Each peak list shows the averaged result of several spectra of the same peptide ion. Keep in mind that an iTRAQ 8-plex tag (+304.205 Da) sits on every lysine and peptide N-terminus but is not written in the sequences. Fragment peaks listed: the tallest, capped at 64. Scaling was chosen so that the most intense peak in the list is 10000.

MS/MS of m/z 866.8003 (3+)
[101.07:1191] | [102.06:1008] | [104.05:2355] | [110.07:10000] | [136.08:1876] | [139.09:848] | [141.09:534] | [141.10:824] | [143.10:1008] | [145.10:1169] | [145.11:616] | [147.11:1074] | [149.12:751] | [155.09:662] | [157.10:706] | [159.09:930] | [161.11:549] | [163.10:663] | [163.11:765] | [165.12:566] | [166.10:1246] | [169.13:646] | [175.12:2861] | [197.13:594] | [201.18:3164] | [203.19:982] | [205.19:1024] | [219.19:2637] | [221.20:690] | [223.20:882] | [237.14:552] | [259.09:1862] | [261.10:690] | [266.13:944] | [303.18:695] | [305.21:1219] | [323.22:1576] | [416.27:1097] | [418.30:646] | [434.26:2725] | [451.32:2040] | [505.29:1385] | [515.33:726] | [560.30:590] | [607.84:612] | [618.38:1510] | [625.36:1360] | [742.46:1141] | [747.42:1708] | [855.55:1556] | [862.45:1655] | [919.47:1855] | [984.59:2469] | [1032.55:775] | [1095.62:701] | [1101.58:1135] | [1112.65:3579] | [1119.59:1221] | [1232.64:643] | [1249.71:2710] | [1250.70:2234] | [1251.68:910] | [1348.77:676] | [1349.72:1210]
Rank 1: EALEN[Deamidated]GISMVHQELNLVLQR
Posterior probability: 99%
Mods: deamidation on N5 | Bonds covered: 18 of 19 | Protein match: Galactose/methyl galactoside import ATP-binding protein MglA (mglA, P0AAG8) | Location: 84-103 | Organism: Escherichia coli
Peak assignments: immonium Q = 101.07 | immonium E = 102.06 | immonium M = 104.05 | immonium H = 110.07 | y1 = 175.12 | int VH = 237.14 | int HQ = 266.13 | y2 = 303.18 | intact tag = 305.21 | y3 = 416.27 | b1 = 434.26 | b2 = 505.29 | y4 = 515.33 | b3 = 618.38 | y10(2+) = 625.36 | y6 = 742.46 | b4 = 747.42 | y7 = 855.55 | b5 = 862.45 | b6 = 919.47 | y8 = 984.59 | b7 = 1032.55 | y9-NH3 = 1095.62 | b8-H2O = 1101.58 | y9 = 1112.65 | b8 = 1119.59 | b9-H2O = 1232.64 | y10 = 1249.71 | y10+i = 1250.70 | y11 = 1348.77 | b10 = 1349.72

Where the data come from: The sample was prepared from Escherichia coli. Fragmentation | HCD.